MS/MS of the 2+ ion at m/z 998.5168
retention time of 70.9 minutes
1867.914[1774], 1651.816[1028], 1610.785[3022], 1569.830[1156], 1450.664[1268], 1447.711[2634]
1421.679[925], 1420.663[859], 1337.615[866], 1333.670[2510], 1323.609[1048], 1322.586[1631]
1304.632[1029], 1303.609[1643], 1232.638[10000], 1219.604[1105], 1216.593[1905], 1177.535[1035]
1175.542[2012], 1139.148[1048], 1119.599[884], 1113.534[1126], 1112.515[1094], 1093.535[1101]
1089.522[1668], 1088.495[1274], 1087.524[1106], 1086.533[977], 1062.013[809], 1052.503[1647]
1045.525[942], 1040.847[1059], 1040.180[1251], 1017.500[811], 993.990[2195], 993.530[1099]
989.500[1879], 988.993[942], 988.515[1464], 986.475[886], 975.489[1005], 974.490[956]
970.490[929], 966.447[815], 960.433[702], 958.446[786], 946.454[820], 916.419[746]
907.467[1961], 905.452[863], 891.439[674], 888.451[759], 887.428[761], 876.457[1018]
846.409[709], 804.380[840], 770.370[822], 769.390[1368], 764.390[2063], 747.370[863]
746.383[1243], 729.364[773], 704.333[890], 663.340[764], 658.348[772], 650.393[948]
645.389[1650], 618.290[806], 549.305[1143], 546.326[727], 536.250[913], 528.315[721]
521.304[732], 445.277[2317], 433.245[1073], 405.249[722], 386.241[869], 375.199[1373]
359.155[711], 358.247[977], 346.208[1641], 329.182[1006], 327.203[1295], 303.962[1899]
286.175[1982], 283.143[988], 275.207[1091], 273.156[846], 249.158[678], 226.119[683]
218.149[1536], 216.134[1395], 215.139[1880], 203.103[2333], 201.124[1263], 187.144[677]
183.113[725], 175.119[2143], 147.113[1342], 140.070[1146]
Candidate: SKGIYNTPLDMMSIVQAK (confident)
Modified residues: none
Explained intensity: 35%
Backbone bonds with an ion: 12 of 17
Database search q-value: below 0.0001
Matched peaks: 147.113 -> y1; 201.124 -> y2-NH3; 216.134 -> b2; 218.149 -> y2; 273.156 -> b3; 329.182 -> y3-NH3; 346.208 -> y3; 358.247 -> a4; 386.241 -> b4; 445.277 -> y4; 521.304 -> a5; 549.305 -> b5; 645.389 -> y6; 658.348 -> y12-H2O++; 663.340 -> b6; 746.383 -> b7-H2O; 747.370 -> b7-NH3; 764.390 -> b7; 907.467 -> y8; 989.500 -> p-H2O++; 1232.638 -> y11; 1333.670 -> y12; 1420.663 -> b13-H2O; 1447.711 -> y13; 1610.785 -> y14

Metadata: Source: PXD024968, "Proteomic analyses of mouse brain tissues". The sample was prepared from Mus musculus. Enzyme used for proteolysis: trypsin. These are HCD spectra acquired on Q Exactive HF.